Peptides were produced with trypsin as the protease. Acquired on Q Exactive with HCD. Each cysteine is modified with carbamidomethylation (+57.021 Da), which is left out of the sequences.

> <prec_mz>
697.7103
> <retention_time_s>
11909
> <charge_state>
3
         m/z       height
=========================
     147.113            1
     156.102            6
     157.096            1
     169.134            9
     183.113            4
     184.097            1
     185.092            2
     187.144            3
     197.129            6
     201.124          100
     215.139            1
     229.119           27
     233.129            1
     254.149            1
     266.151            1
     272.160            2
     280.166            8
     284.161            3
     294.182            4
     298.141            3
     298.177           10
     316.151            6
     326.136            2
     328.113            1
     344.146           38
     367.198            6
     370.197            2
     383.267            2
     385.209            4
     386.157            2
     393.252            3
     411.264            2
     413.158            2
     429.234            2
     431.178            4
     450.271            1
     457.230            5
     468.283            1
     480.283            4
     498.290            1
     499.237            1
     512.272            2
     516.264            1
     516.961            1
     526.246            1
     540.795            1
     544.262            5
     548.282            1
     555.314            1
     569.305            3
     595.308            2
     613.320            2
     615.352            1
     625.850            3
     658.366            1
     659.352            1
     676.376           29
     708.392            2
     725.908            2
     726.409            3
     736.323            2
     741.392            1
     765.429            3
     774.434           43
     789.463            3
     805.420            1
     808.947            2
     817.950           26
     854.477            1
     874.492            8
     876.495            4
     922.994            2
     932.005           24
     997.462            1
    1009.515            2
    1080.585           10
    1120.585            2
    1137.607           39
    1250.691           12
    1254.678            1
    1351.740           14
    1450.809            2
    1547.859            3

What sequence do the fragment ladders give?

Precursor neutral mass is 2090.109 Da (m/z 697.7103, charge state 3+).

The y ladder begins at 19.018 (water plus a proton) and is read from the C-terminus:
y1 147.113: +128.095 = K
y2 294.182: +147.069 = F
y? 676.376: +382.194 = a gap, left open
y? 789.463: +113.087 = L/I
y? 876.495: +87.032 = S
y? 1080.585: +204.090 = a gap that may be F + G (this step gives no order)
y? 1137.607: +57.022 = G
y? 1250.691: +113.084 = L/I
y? 1351.740: +101.049 = T
y? 1450.809: +99.069 = V
y? 1547.859: +97.050 = P
Mass difference, last y ion to MH+: 543.26 = a gap, left open

The b-ion series, read from the N-terminus, with a start of 1.007 (one proton):
b2 229.119: +228.112 = a gap that may be D + L/I, or E + V, or M + P (this step gives no order)
b3 344.146: +115.027 = D
b4 457.230: +113.084 = L/I
b5 544.262: +87.032 = S

Together the steps give [228.112 Da]DLSPVTLG[204.090 Da]SL[382.194 Da]FK, with each open stretch written as its mass. Each L may be isoleucine.

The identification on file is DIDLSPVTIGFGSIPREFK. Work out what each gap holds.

228.112 = DI (calculated 228.111)
204.090 = FG (calculated 204.090)
382.194 = PRE (calculated 382.196)
Whole peptide: calculated 2090.105 Da, measured 2090.109.

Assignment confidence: very strong, 99%
Peak identities: {"201.12": "a2+", "774.43": "y14++", "1137.61": "y10+", "344.15": "b3+", "676.38": "y5+", "229.12": "b2+", "817.95": "y15++", "932.01": "y17++", "1351.74": "y12+", "1250.69": "y11+", "298.18": "internal-LSP", "1080.59": "y9+", "169.13": "internal-PV-CO", "280.17": "internal-LSP-H2O", "874.49": "y16++", "197.13": "internal-PV", "316.15": "a3+", "457.23": "b4+", "544.26": "b5+", "294.18": "y2+", "876.50": "y7+", "385.21": "internal-SPVT", "789.46": "y6+", "1547.86": "y14+", "569.31": "y10++", "765.43": "y14-H2O++", "284.16": "internal-SPV", "625.85": "y11++", "187.14": "internal-TI-CO", "726.41": "y13++ iso1", "185.09": "internal-SP", "725.91": "y13++", "1450.81": "y13+", "429.23": "a4+", "326.14": "b3-H2O+", "922.99": "y17-H2O++", "272.16": "internal-TIG", "808.95": "y15-H2O++", "1120.59": "y10-NH3+", "468.28": "internal-PVTIG", "254.15": "internal-TIG-H2O", "266.15": "internal-SPV-H2O", "157.10": "internal-SP-CO", "147.11": "y1+", "659.35": "y5-NH3+", "516.26": "a5+", "526.25": "b5-H2O+", "658.37": "y5-H2O+", "615.35": "internal-PVTIGF", "540.80": "y9++", "215.14": "internal-TI"}